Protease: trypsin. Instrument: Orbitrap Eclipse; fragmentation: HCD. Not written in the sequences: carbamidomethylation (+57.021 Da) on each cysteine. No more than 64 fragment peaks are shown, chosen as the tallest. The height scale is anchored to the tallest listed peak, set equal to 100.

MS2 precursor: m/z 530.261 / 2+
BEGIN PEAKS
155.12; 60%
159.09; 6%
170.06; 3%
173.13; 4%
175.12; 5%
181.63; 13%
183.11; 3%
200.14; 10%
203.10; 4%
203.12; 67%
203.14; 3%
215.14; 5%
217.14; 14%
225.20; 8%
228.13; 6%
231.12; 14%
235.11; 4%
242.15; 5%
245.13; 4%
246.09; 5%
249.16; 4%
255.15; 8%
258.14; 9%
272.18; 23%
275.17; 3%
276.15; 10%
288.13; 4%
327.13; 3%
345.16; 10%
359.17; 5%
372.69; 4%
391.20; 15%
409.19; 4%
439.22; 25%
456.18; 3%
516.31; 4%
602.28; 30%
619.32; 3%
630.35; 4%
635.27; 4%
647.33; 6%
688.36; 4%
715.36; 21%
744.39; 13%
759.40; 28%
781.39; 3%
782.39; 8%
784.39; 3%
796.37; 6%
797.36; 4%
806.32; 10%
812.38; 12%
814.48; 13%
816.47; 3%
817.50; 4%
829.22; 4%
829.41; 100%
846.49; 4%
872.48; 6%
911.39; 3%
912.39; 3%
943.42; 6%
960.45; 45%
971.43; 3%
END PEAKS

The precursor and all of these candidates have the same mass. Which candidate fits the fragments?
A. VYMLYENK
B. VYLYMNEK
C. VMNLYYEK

VMNLYYEK, option C. Count of matched b and y ions: 1 for A, 3 for B and 8 for C.

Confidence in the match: 99%
Explained peaks:
ion	m/z
y6	829.41
a2	203.12
y7	960.45
y4	602.28
y3	439.22
y5	715.36
NLY internal	391.20
b2	231.12
y6-NH3	812.38
b3	345.16
y2	276.15
NL-CO internal	200.14
y2-H2O	258.14
NL internal	228.13
y7-NH3	943.42
MN internal	246.09
MNL internal	359.17
YY internal	327.13
YYE internal	456.18